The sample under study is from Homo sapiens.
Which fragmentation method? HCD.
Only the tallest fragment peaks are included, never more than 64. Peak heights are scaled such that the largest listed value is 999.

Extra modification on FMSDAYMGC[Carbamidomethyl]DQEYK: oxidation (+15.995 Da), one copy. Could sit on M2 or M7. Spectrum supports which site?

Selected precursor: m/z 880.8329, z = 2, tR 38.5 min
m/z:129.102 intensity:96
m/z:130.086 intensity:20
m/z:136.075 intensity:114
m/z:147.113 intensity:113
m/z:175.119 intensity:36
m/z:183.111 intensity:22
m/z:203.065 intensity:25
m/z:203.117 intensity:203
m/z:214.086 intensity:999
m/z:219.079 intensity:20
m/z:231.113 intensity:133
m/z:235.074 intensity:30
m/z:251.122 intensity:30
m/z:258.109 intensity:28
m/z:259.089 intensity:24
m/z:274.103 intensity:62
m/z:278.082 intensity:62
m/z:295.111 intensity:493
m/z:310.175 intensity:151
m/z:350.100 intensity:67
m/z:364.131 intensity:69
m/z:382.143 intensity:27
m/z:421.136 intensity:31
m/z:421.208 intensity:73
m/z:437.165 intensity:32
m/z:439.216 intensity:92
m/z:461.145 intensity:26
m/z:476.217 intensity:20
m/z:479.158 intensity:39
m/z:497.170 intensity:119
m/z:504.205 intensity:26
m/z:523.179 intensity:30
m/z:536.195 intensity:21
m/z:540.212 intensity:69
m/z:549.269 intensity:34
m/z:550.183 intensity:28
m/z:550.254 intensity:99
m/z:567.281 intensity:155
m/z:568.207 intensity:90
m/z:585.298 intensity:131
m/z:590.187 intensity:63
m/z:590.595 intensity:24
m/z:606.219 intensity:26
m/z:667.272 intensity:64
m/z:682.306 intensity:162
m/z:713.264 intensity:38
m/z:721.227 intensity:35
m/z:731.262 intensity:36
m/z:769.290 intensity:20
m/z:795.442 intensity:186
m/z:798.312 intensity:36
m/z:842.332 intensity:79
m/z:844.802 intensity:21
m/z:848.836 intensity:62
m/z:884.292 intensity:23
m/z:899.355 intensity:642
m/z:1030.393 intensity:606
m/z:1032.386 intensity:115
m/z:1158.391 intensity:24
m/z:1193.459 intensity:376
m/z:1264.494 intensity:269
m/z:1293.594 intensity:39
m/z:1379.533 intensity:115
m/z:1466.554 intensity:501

M2 bears the modification, and the peptide is FM[Oxidation]SDAYMGC[Carbamidomethyl]DQEYK. Placement on M2 fits b2 at 295.111, y8 at 1030.393 and y12 at 1466.554; placement on M7 does not.

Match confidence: firm
Fragment assignments:
- y7, 899.355
- y8, 1030.393
- y12, 1466.554
- b2, 295.111
- y9, 1193.459
- y10, 1264.494
- y5, 682.306
- y4, 567.281
- y2, 310.175
- b2-CH4SO, 231.113
- b4, 497.170
- y11, 1379.533
- imm(Y), 136.075
- y1, 147.113
- y4-NH3, 550.254
- y1-H2O, 129.102
- y3, 439.216
- b5, 568.207
- y6, 842.332
- y3-H2O, 421.208
- b3-H2O, 364.131
- a5, 540.212
- internal M[Oxidation]SD, 350.100
- b6-CH4SO, 667.272
- internal SDA, 274.103
- p-CH4SO^2, 848.836
- b4-H2O, 479.158
- b6-H2O, 713.264
- b7-CH4SO, 798.312
- y4-H2O, 549.269
- internal SDAY, 437.165
- internal M[Oxidation]SDA, 421.136
- internal M[Oxidation]S, 235.074
- internal QE, 258.109
- b3, 382.143
- internal GC[Carbamidomethyl]DQ, 461.145
- b5-CH4SO, 504.205
- internal SD, 203.065
- internal DQEY, 536.195
- y1-NH3, 130.086